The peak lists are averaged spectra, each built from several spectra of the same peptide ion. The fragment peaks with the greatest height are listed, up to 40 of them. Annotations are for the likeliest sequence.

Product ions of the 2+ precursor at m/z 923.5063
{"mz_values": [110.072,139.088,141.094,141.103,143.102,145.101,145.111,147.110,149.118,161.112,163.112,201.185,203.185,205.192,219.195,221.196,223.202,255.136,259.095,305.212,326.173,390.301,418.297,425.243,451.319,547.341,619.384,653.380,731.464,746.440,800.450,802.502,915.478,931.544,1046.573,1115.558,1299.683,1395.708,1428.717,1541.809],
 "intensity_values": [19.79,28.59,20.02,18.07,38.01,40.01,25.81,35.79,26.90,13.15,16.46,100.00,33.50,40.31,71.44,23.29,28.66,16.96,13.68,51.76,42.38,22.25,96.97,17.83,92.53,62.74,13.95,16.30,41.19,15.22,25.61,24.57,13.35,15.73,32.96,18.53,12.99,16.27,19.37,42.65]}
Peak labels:
- y1 +K(+304.21), 451.319
- y3 +SD, 653.380
- y4 +F, 800.450
- y5 +D, 915.478
- y7 +AE, 1115.558
- y9 +AL, 1299.683
- y10 +E, 1428.717
- b1 +(+304.21)-I, 418.297
- b2 +E, 547.341
- b4 +AL, 731.464
- b5 +A, 802.502
- b6 +E, 931.544
- b7 +D, 1046.573
- b10 +FSD, 1395.708
- a1, 390.301
- whole tag, 305.212
Possible sequences:
1) (+304.21)-IEALAEDFSDK(+304.21) | 0.99
Formula: C68[13C]14H132N18[15N]2O27 | Explained intensity: 43% | Organism: Escherichia coli

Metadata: Sample source (organism): Escherichia coli. The technique used to fragment the peptides was HCD.